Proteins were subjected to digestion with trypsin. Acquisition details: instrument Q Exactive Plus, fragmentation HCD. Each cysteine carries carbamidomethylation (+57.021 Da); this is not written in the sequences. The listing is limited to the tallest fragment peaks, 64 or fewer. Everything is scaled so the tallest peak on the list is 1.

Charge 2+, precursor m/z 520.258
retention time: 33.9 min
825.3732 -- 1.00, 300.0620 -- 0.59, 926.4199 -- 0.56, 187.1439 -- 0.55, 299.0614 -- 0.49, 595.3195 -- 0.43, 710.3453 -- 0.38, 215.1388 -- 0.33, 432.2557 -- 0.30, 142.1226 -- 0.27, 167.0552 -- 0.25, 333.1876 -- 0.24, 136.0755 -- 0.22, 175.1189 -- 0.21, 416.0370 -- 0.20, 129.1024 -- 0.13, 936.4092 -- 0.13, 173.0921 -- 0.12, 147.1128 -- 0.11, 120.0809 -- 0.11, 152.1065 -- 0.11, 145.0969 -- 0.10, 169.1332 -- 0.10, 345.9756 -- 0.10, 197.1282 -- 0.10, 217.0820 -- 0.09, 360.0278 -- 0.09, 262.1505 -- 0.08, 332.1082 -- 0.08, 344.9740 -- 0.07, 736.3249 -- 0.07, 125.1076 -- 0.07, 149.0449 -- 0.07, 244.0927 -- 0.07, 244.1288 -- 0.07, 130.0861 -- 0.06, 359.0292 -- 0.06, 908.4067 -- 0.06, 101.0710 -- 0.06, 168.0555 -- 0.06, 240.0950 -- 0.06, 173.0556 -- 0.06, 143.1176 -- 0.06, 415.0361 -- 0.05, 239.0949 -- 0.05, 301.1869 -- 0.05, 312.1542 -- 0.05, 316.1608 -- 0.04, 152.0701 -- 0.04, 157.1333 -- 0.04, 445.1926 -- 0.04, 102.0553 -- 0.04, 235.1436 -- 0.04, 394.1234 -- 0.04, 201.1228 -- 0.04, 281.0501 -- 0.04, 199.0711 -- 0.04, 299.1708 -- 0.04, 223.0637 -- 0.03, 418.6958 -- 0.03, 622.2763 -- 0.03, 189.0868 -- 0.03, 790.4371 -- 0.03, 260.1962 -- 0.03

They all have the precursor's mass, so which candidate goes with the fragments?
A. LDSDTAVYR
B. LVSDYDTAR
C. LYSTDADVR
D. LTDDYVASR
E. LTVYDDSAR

D. How many b and y ions match? 2 for A, 2 for B, 2 for C, 10 for D and 5 for E.

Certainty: 99%
Ion assignments:
| m/z | ion |
|---|---|
| 825.3732 | y7 |
| 926.4199 | y8 |
| 187.1439 | a2 |
| 595.3195 | y5 |
| 710.3453 | y6 |
| 215.1388 | b2 |
| 432.2557 | y4 |
| 333.1876 | y3 |
| 136.0755 | Imm-Y |
| 175.1189 | y1 |
| 197.1282 | b2-H2O |
| 217.0820 | int TD |
| 262.1505 | y2 |
| 332.1082 | int TDD |
| 908.4067 | y8-H2O |
| 312.1542 | b3-H2O |
| 316.1608 | y3-NH3 |
| 445.1926 | b4 |
| 394.1234 | int DDY |
| 199.0711 | int TD-H2O |
| 189.0868 | int TD-CO |